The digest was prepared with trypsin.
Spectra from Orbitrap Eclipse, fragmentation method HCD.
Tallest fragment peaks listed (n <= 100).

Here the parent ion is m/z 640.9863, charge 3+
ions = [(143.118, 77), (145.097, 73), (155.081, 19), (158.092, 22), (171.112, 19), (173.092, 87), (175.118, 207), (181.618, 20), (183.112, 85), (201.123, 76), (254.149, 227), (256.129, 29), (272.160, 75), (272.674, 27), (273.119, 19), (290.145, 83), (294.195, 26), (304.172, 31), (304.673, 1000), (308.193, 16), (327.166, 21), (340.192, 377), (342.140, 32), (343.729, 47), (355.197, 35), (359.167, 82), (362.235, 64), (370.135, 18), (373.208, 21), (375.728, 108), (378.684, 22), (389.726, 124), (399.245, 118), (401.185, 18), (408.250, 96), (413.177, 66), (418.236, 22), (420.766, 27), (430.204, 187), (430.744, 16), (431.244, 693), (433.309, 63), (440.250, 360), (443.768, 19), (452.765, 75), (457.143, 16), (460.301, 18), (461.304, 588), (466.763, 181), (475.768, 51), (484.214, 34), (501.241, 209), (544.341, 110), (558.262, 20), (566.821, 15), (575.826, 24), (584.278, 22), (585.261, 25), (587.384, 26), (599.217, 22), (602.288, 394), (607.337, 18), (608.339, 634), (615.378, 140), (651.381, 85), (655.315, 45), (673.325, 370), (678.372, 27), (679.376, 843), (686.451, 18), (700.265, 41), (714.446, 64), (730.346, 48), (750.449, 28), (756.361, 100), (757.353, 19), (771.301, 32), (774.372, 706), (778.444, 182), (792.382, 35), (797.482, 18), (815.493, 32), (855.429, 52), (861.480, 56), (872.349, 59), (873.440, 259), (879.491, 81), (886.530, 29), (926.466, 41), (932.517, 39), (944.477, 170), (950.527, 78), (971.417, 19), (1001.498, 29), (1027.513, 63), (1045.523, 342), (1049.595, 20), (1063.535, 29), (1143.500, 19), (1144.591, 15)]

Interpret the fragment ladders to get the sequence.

Converting the precursor at m/z 640.9863 (3+) to neutral mass gives 1919.937 Da.

y ladder as read from the C-terminus, with water plus a proton (19.018) as the base:
y1 175.118: +156.100 = R
y2 290.145: +115.027 = D
y3 457.143: +166.998 = S(+79.97)
y5 599.217: +142.074 = maybe A + A
y6 700.265: +101.048 = T
y7 771.301: +71.036 = A
y8 872.349: +101.048 = T
y9 971.417: +99.068 = V
y11 1143.500: +172.083 = a gap (could be A + T, in either order)
Gap from the last y ion to MH+: 777.44 = a gap, left open

Starting from a proton (1.007), the b series reads from the N-terminus:
b1 362.235: +361.228 = G with the terminal +304.21
b2 461.304: +99.069 = V
b3 608.339: +147.035 = M(+15.99)
b4 679.376: +71.037 = A
b5 778.444: +99.068 = V
b6 879.491: +101.047 = T
b7 950.527: +71.036 = A
b8 1049.595: +99.068 = V

Reading, N- to C-terminus: [+304.2071]-GVM[+15.9949]AVTAVTAT[142.074]S[+79.9663]DR (unresolved stretches are given as masses).

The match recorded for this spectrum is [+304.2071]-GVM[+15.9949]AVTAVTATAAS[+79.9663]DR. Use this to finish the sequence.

AA weighs 142.074, for the gap of 142.074.
The whole peptide comes to 1919.935 Da, against 1919.937 measured.

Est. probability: 99%
Peak labels: 679.38 -> b4; 774.37 -> y8-H3PO4; 608.34 -> b3; 461.30 -> b2; 602.29 -> y6-H3PO4; 673.33 -> y7-H3PO4; 1045.52 -> y11-H3PO4; 873.44 -> y9-H3PO4; 254.15 -> int. AVT-H2O; 501.24 -> y5-H3PO4; 175.12 -> y1; 430.20 -> y4-H3PO4; 778.44 -> b5; 944.48 -> y10-H3PO4; 615.38 -> b4-CH4SO; 544.34 -> b3-CH4SO; 173.09 -> int. TA; 183.11 -> int. VT-H2O; 651.38 -> a4; 290.15 -> y2; 359.17 -> y3-H3PO4; 879.49 -> b6; 950.53 -> b7; 143.12 -> int. AV-CO; 201.12 -> int. VT; 272.16 -> int. AVT; 145.10 -> int. TA-CO; 714.45 -> b5-CH4SO; 362.24 -> b1; 433.31 -> a2; 872.35 -> y8; 861.48 -> b6-H2O; 700.27 -> y6; 932.52 -> b7-H2O; 815.49 -> b6-CH4SO; 771.30 -> y7; 886.53 -> b7-CH4SO; 750.45 -> a5; 158.09 -> y1-NH3; 599.22 -> y5; 373.21 -> int. TAVT; 1049.60 -> b8; 1143.50 -> y11; 155.08 -> int. TA-H2O; 171.11 -> int. AV; 273.12 -> y2-NH3; 971.42 -> y9; 457.14 -> y3; 1144.59 -> y12-H3PO4